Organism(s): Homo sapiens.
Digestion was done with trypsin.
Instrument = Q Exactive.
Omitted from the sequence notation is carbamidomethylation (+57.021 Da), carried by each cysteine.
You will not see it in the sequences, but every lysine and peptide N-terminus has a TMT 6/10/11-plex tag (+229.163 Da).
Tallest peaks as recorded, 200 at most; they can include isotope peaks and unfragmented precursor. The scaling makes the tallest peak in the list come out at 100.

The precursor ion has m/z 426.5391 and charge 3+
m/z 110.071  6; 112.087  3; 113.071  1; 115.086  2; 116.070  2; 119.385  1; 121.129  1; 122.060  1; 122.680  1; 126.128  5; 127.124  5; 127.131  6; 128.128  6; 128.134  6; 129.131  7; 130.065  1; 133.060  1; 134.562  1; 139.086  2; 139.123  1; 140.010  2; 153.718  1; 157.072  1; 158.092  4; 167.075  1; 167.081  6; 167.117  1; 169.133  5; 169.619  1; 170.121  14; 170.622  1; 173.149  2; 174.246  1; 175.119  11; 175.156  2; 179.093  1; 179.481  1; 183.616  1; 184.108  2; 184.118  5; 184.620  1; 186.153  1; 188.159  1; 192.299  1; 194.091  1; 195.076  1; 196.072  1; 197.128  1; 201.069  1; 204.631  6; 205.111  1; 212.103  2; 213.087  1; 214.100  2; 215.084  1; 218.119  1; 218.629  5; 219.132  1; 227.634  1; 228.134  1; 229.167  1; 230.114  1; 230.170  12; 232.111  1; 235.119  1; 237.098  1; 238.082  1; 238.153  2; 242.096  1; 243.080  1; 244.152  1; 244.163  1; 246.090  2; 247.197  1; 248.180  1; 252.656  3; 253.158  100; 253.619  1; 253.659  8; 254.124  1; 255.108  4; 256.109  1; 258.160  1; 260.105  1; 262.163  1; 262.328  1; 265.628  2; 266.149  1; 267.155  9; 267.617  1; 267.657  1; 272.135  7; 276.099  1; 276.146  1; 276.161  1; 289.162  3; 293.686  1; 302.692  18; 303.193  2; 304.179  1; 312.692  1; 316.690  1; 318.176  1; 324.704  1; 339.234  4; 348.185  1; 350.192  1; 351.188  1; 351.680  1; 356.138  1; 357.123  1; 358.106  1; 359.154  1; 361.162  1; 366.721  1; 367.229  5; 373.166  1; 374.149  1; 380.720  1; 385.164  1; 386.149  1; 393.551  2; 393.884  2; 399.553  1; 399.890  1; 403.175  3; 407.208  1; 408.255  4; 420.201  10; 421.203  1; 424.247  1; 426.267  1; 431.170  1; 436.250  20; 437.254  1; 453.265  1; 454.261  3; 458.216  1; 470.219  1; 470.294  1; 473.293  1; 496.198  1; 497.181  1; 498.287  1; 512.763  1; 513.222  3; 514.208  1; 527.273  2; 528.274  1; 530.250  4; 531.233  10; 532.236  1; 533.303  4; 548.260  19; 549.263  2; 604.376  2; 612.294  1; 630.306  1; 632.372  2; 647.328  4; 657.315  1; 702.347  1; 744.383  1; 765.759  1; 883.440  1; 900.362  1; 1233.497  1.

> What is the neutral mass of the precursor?
Take the m/z, subtract 1.00728, multiply what remains by 3, and you get 1276.595 Da.

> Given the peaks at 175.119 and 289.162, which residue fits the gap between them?
They sit 114.043 apart, and that matches asparagine (N) (residue mass 114.043).

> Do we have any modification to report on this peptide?
Yes, it is modified: phosphorylation on S2.

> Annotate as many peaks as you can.
- 175.12: y1
- 289.16: y2
- 420.20: y3
- 548.26: y4
- 647.33: y5
- 744.38: y6
- 367.23: b1
- 184.12: b1²⁺
- 267.62: b2²⁺
- 158.09: y1-NH3
- 272.14: y2-NH3
- 403.18: y3-NH3
- 530.25: y4-H2O
- 531.23: y4-NH3
- 630.31: y5-NH3
- 407.21: y7-H3PO4²⁺
- 436.25: b2-H3PO4
- 218.63: b2-H3PO4²⁺
- 533.30: b3-H3PO4
- 267.16: b3-H3PO4²⁺
- 632.37: b4-H3PO4
- 316.69: b4-H3PO4²⁺
- 380.72: b5-H3PO4²⁺
- 339.23: a1
- 393.88: prec-H3PO4³⁺
- 374.15: internal-QMN
- 110.07: immonium H
- 112.09: immonium R-NH3
- 230.17: whole tag
- 126.13: tag reporter
- 127.12: tag reporter
- 127.13: tag reporter
- 128.13: tag reporter
- 128.13: tag reporter
- 129.13: tag reporter
- 184.62: b1²⁺ M+1
- 219.13: b2-H3PO4²⁺ M+1
- 267.66: b3-H3PO4²⁺ M+1
- 421.20: y3 M+1
- 437.25: b2-H3PO4 M+1
- 532.24: y4-NH3 M+1
- 549.26: y4 M+1

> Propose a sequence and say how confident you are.
HS(+79.97)PVQMNR 0.99

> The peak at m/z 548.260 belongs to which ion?
Peak at m/z 548.260, assigned y4: the last 4 residues (QMNR), charge 1+.